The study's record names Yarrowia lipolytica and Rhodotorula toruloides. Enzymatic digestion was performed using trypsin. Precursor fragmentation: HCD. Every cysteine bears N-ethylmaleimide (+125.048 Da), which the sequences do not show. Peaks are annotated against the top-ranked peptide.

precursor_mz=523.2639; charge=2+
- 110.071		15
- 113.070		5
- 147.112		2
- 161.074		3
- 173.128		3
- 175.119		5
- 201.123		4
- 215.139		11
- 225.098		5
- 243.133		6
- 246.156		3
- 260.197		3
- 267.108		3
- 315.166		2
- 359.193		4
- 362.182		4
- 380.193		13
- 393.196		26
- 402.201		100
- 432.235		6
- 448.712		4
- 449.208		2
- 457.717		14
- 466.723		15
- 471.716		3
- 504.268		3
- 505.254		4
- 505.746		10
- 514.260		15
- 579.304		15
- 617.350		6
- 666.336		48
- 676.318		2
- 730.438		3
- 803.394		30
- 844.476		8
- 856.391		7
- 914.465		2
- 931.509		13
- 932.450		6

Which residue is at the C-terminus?
R, that is, arginine.

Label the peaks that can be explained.
mz,ion
175.119,y1
246.156,y2
432.235,y3
579.304,y4
666.336,y5
803.394,y6
402.201,y6(2+)
466.723,y7(2+)
243.133,b2
380.193,b3
393.196,y6-H2O(2+)
457.717,y7-H2O(2+)
362.182,b3-H2O
215.139,a2
514.260,precursor-H2O(2+)
225.098,HS internal
267.108,EH internal
110.071,imm. H

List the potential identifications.
1) LEHSFWAR | 0.99

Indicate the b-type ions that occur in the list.
b2 and b3.

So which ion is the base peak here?
m/z 402.201: y6(2+), the last 6 residues (HSFWAR), charge 2+.

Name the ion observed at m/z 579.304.
The peak at m/z 579.304 comes from y4, that is, the last 4 residues (FWAR), charge 1+.

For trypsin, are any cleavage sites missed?
None were missed.